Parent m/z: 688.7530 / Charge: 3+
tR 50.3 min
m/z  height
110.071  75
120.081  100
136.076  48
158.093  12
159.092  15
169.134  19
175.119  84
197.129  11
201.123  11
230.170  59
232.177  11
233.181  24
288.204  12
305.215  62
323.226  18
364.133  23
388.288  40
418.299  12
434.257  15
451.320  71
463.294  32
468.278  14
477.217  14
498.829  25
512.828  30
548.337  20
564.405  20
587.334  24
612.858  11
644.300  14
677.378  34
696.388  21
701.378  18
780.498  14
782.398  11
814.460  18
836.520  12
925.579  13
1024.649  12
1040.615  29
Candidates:
- [TMTpro]-K[TMTpro]MGVPYCIIK[TMTpro] (0.99)
Formula: C77[13C]21H165N15[15N]6O21S2
Intensity explained: 33%
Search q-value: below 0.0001
Protein: Large ribosomal subunit protein eL8 (RPL7A, P62424)
Neutral mass: 2063.237 Da
Ions assigned: Y immonium at 136.076; tag ion at 305.215; internal PYC at 364.133; y1 at 451.320; b3^2 at 463.294; internal PYCI at 477.217; b4^2 at 512.828; y2 at 564.405; y4 at 780.498; b3 at 925.579; b4 at 1024.649; y6 at 1040.615

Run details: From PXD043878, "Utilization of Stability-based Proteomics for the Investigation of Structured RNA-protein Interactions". The sample was obtained from Homo sapiens. Experimental condition: strain: LNCaP; material: nuclear lysate. The protein sample was treated with trypsin for digestion. Measured on Orbitrap Exploris 480 (HCD).